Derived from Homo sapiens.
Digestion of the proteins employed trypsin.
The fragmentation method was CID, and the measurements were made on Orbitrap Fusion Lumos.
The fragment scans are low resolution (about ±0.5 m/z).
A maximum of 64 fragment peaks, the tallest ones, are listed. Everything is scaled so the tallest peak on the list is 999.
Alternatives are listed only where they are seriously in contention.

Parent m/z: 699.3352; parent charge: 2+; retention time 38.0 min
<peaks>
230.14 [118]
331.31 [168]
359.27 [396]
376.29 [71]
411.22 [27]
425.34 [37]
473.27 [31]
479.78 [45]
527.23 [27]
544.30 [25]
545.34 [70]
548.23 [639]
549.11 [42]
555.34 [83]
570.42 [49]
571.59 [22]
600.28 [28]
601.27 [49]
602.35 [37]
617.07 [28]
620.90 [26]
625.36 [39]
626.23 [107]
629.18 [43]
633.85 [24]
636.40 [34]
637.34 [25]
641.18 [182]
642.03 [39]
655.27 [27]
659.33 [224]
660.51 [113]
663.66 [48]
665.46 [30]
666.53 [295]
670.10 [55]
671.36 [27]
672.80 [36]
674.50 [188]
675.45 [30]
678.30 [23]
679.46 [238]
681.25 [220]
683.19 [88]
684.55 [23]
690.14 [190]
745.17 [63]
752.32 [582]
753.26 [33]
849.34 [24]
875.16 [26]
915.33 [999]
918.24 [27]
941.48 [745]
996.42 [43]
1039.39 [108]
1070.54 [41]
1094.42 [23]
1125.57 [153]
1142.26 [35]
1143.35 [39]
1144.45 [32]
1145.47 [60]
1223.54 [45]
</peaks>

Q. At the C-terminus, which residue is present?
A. Arginine [R].

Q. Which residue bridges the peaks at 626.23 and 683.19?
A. They sit 56.96 apart, and that matches glycine (G) (residue mass 57.02).

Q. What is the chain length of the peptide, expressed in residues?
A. A total of 10 residues.

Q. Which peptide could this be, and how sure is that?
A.
1. [TMT6plex]-EPVAGS[Phospho]PFER, very strong

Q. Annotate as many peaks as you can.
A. 331.31 -> a1, 359.27 -> b1, 527.23 -> a3, 548.23 -> y4, 549.11 -> y4 M+1, 555.34 -> b3, 626.23 -> b4, 665.46 -> b5-18, 674.50 -> y6-98, 675.45 -> y6-98 M+1, 683.19 -> b5, 690.14 -> precursor-18(2+), 745.17 -> y7-98, 752.32 -> b6-98, 753.26 -> b6-98 M+1, 849.34 -> b7-98, 941.48 -> y9-98, 996.42 -> b8-98, 1039.39 -> y9, 1094.42 -> b8, 1125.57 -> b9-98, 1223.54 -> b9

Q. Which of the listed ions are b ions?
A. b1, b3, b4, b5, b8 and b9.

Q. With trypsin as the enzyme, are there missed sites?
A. It has none.

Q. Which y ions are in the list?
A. y4 and y9.

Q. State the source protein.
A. Hypermethylated in cancer 2 protein (HIC2, Q96JB3), residues 343 to 352.